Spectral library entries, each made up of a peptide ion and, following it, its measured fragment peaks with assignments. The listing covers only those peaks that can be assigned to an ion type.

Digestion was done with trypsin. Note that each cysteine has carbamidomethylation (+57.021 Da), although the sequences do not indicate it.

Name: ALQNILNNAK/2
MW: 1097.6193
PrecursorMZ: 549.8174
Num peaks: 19
84.047 30 imm Q-17
86.098 100 imm L/I
130.083 10 y1-17
147.110 30 y1
157.133 30 a2
185.129 50 b2
200.143 50 y2-18
218.152 30 y2
315.175 30 y3-17
332.195 40 y3
342.178 20 internal-LNN
429.217 30 y4-17
446.233 60 y4
541.315 20 parent-17^2
542.297 20 y5-17
559.315 70 y5
672.413 50 y6
786.452 30 y7
914.493 20 y8
Reliability: 99%

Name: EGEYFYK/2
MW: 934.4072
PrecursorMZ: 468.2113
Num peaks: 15
84.082 37 imm K-17
102.059 37 a1
120.081 46 imm F
129.101 28 y1-18
130.090 46 y1-17
136.077 100 imm Y
169.062 18 b2-18
187.068 18 b2
292.163 9 y2-18
298.111 9 b3-18
310.179 54 y2
457.234 54 y3
608.232 9 b5-18
620.304 18 y4
731.365 9 y5-18
Reliability: 99%

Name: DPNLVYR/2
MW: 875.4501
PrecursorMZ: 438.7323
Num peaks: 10
157.113 22 y1-18
175.120 90 y1
185.093 42 a2
213.087 26 b2
321.157 63 y2-17
338.194 100 y2
420.226 17 y3-17
550.332 73 y4
647.342 99 y5-17
664.388 79 y5
Reliability: 98%